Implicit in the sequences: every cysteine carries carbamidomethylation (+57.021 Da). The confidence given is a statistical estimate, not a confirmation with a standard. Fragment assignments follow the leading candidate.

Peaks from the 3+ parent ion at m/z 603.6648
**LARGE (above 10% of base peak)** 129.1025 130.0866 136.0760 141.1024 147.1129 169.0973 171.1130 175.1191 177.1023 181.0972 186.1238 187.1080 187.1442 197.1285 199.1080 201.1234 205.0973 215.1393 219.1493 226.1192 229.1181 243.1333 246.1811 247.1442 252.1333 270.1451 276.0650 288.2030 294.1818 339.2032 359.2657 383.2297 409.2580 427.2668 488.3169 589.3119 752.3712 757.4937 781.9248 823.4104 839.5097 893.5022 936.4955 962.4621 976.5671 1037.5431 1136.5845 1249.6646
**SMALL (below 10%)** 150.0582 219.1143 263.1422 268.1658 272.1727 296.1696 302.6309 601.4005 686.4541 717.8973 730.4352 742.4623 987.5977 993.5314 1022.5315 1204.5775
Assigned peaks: [(129.1025, "y_1-H2O"), (130.0866, "y_1-NH3"), (136.0760, "Y immonium"), (147.1129, "y_1"), (219.1493, "a_2"), (246.1811, "y_2"), (247.1442, "b_2"), (359.2657, "y_3"), (717.8973, "y_12^2"), (730.4352, "y_6"), (781.9248, "y_14^2"), (893.5022, "y_7"), (1136.5845, "y_9"), (1249.6646, "y_10")]
Call: VFGAGKLNEYEIELVK - 0.99
PTMs: none; Chemical formula: C84H133N19O25; Monoisotopic mass: 1807.9720 Da; Precursor mass error: +0.3 ppm; Matched intensity: 30%; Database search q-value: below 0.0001; Protein match: Malate dehydrogenase (EmuJ_001185000, A0A068Y0L2); Position in protein: 303-318; Residues the ladder does not order: V1-F2, G3-A4, G5-K6, N8-E9, E11-E13
Probable co-eluting peptide: APTLAYWDIR, 2+, precursor 603.32. Ions: b_2 169.0973, y_1 175.1191, b_3 270.1451, y_2 288.2030, b_4 383.2297, y_4 589.3119, y_5 752.3712, y_6 823.4104, y_7 936.4955, y_8 1037.5431

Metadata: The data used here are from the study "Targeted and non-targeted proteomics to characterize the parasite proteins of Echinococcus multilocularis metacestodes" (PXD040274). Sample source (organism): Echinococcus multilocularis. Conditions of this sample: material: metacestode vesicle tissue; method: nanoLC C18, Q Exactive, data-dependent label-free. Proteolytic enzyme: trypsin. Peptide fragmentation: HCD.